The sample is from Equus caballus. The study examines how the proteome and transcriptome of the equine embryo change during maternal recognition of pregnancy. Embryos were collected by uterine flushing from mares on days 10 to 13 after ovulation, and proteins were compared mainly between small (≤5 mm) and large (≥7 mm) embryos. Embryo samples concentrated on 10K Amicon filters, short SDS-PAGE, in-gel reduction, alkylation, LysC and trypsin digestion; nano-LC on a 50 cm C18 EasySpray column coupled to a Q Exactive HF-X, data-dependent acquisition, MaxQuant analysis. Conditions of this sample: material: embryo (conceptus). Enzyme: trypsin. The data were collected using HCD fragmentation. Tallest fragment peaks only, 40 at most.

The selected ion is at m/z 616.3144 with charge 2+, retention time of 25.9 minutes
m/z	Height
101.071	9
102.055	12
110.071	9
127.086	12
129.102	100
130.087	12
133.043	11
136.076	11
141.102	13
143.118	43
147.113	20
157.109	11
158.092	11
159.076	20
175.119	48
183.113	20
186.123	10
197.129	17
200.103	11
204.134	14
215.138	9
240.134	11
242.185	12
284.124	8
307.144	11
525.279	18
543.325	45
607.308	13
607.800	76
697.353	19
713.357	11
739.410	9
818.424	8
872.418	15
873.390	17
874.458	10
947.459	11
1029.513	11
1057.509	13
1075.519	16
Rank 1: RQEE(cam)LC(cam)LAR, probability 70%; or RQE(cam)ELC(cam)LAR, probability 5%; or something unlisted, probability 25%
The peaks do not settle the modification site.
Measured neutral mass: 1230.614 Da
Peak assignments, assuming the first:
  101.071 imm(Q)
  102.055 imm(E)
  133.043 imm(C(cam))
  157.109 y1-H2O
  158.092 y1-NH3
  175.119 y1
  607.308 prec-H2O^2+
  607.800 prec-NH3^2+
  713.357 b5
  818.424 y6
  873.390 b6
  947.459 y7
  1029.513 a8
  1057.509 b8
  1075.519 y8